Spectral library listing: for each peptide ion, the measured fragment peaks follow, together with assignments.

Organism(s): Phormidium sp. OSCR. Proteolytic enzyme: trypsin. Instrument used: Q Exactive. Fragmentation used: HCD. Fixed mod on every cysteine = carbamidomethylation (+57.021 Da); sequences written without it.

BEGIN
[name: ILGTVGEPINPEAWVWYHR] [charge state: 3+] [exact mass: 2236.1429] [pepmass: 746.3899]
#ProductMz	Abundance	Annotation
159.076	111	internal GT
159.092	232	imm. W
171.113	55	internal LG
173.129	117	internal TV-CO
175.119	325	y1
183.113	63	internal TV-H2O
183.149	363	internal PI-CO
185.165	70
186.088	65
187.071	73	internal GE
187.108	32
187.144	113
199.109	99	internal EP-CO
199.181	836	a2
201.123	117	internal TV
211.144	221	internal PI
212.103	121	internal NP
213.087	62
215.139	101
223.108	77
227.103	100	internal EP
227.175	402	b2
228.134	57	internal IN
228.173	65
240.134	190	internal GTV-H2O
242.150	97
243.134	31
245.113	54
254.150	165	internal LGT-H2O
258.146	57	internal GTV
272.069	54
272.163	67	internal LGT
284.124	76	internal GEP
284.197	129	b3
286.140	66	internal VGE
289.164	36
297.192	50
298.139	114	internal PEA
299.172	55
300.155	53
312.178	172	y2
325.188	560	internal PIN
325.224	63
326.145	55
330.166	79
340.224	56
341.144	60	internal NPE
353.220	161
367.234	114	b4-H2O
371.229	84	internal LGTV
385.154	101
385.246	98	b4
426.198	96
456.321	50
466.302	61	b5-H2O
468.257	64
475.240	239	y3
484.220	69	internal PEAW
496.209	85
511.252	67
539.283	55
567.323	78
597.846	110
601.267	259
622.306	177	y9++
636.347	111
652.365	65	b7-H2O
654.358	160
661.321	516	y4
670.383	58	b7
679.325	144	y10++
707.373	52
760.389	289	y5
778.419	64
784.394	442	y12++
791.372	49
803.372	82
844.488	53
845.486	53
877.429	93	y14++
907.465	62
927.463	86
946.466	329	y6
979.505	59
983.593	149
1005.996	65	y17++
1008.506	108
1017.509	322	y7
1050.530	52
1058.480	71
1062.497	78
1063.538	98
1121.595	59
1146.556	68	y8
1243.602	999	y9
1250.646	111
1251.628	48
1357.647	389	y10
1470.718	49	y11
1567.786	303	y12
END
P(correct): 99%

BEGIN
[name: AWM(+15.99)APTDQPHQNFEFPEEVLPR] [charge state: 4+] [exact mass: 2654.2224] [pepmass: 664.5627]
#ProductMz	Abundance	Annotation
185.128	63
187.071	57
187.087	152
191.084	174	internal M(+15.99)A-CO
197.128	83
199.108	241	internal PT
199.180	63
201.123	106
204.134	59
213.087	61
215.139	83
216.097	60	internal DQ-CO
219.080	149	internal M(+15.99)A
227.102	375	internal PE
228.134	59
230.131	118	a2
233.164	83
237.123	307
242.150	73
243.133	74
244.092	76	internal DQ
245.110	128
249.159	124
255.145	195	y2-NH3
258.124	222	b2
265.118	102
268.166	84
271.144	83
272.172	361	y2
276.166	130
286.139	65
305.182	96
313.164	74
322.139	228
330.180	75
333.189	61
356.146	176	internal PEE
385.255	285	y3
405.158	426	b3
411.229	128	y7-H2O++
420.234	899	y7++
425.207	74
433.154	92
442.194	82	internal PTDQ
455.215	66	internal PEEV
473.744	66
475.287	108
476.194	166	b4
484.324	549	y4
493.769	123	y8++
522.271	250
534.787	164
555.314	61
597.761	86
613.366	882	y5
634.280	91
655.798	66
661.388	164
697.312	63
702.319	83
706.809	62
707.306	64
724.394	105	y6-H2O
735.328	191
742.408	605	y6
753.329	127	internal PHQNFE
772.418	79
789.441	97
803.429	77
804.356	66
806.368	232
815.402	73
835.356	70	b14++
839.460	999	y7
868.400	120
883.396	64
893.394	307
900.395	62
901.394	65
903.939	63
905.453	85
906.458	94
918.404	71
926.456	108
946.464	68
947.453	97
952.511	185
971.525	71
977.499	58
986.523	104	y8
1043.543	107
1044.519	97
1052.481	99
1060.528	77
1063.500	219
1068.558	100
1194.520	245
1265.558	141
1341.579	179
1412.625	136
END
P(correct): 99%